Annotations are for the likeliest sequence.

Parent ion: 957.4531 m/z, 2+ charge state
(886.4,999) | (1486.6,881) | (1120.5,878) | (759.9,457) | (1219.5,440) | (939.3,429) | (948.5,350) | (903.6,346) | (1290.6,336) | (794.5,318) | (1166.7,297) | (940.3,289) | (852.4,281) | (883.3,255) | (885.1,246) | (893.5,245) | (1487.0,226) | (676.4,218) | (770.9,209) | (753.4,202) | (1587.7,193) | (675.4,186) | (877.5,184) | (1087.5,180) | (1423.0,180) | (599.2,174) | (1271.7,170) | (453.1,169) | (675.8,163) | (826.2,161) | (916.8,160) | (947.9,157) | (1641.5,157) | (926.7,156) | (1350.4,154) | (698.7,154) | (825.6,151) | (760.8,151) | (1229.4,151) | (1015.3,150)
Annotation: 794.5: b9, 877.5: y18-H2O++, 886.4: y18++, 948.5: parent-H2O++, 1120.5: y11, 1219.5: y12, 1290.6: y13, 1486.6: y15, 1587.7: y16
Putative peptide: AAPSTPVAVSEEAEGEGQGK
Conf.: 90%
Mods: none
Theoretical neutral mass: 1912.9014 Da
Mass error: -5.1 ppm
Matched intensity: 41%
Bond coverage: 6 of 19
Taxon: Prymnesium parvum
Observed mass: 1912.892 Da
Stretches of unproven order: P3-S4, P6-V7, S10-K20

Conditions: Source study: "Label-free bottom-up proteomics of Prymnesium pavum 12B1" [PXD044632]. The sample material stems from Prymnesium parvum. Conditions of this sample: strain: 12B1; material: lyophilized cell pellet; extract: tryptic peptides (urea/SDS lysate). Peptides were generated by digestion with trypsin. Instrument: Orbitrap Fusion; fragmentation: CID. Expect fragment mass errors of up to 0.5 m/z.